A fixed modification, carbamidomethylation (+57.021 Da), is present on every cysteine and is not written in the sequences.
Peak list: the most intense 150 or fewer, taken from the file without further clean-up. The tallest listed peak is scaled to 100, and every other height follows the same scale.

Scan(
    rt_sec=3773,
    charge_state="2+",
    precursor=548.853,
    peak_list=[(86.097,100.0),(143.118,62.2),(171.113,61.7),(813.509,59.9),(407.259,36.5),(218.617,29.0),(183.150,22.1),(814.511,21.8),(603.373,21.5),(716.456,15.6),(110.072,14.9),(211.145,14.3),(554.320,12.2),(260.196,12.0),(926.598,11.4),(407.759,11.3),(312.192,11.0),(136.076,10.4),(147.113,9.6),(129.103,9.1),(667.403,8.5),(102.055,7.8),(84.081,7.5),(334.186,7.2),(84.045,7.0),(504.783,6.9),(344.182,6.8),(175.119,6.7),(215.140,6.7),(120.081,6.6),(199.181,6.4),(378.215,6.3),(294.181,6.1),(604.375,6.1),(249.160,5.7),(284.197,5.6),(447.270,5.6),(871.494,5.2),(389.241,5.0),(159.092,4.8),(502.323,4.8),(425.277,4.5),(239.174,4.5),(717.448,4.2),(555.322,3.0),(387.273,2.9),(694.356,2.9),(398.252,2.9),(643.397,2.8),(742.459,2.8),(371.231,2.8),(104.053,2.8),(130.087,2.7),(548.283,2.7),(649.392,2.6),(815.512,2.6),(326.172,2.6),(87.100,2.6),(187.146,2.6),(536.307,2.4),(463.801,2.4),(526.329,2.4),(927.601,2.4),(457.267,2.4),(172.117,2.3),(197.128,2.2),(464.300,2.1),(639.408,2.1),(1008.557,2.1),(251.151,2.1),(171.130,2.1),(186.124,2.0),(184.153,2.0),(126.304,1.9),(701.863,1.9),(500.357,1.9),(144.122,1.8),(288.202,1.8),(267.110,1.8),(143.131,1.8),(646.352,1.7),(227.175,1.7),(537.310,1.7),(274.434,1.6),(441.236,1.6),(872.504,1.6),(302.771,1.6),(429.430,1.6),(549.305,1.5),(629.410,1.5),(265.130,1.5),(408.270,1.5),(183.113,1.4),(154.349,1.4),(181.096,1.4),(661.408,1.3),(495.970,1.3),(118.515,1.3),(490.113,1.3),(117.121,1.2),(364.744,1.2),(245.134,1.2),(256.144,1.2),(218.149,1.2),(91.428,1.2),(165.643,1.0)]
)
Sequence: AVLPLTIELK (very high, 99%)
Matched intensity: 75% | Bonds covered: 8 of 9 | Taxon: Drosophila melanogaster
Ion assignments:
86.097,Imm-L/I
143.118,a2
171.113,b2
813.509,y7
407.259,y7^2
183.150,LP-CO internal
814.511,y7 iso1
603.373,y5
716.456,y6
211.145,LP internal
554.320,PLTIE internal
260.196,y2
926.598,y8
407.759,y7^2 iso1
312.192,PLT internal
147.113,y1
129.103,y1-H2O
667.403,PLTIEL internal
102.055,Imm-E
84.081,Imm-K-NH3
84.045,Imm-E-H2O
344.182,TIE internal
215.140,LT internal
294.181,PLT-H2O internal
604.375,y5 iso1
284.197,b3
389.241,y3
502.323,y4
425.277,LPLT internal
555.322,PLTIE internal iso1
398.252,y7-H2O^2
371.231,y3-H2O
130.087,y1-NH3
815.512,y7 iso2
326.172,TIE-H2O internal
87.100,Imm-L/I iso1
187.146,LT-CO internal
463.801,y8^2
927.601,y8 iso1
457.267,LTIE internal
172.117,b2 iso1
197.128,LT-H2O internal
464.300,y8^2 iso1
184.153,LP-CO internal iso1
144.122,a2 iso1

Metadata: The sample material stems from Drosophila melanogaster. Sample conditions: material: flight muscle. Cleavage enzyme: trypsin. Instrument and fragmentation method: Q Exactive HF, HCD.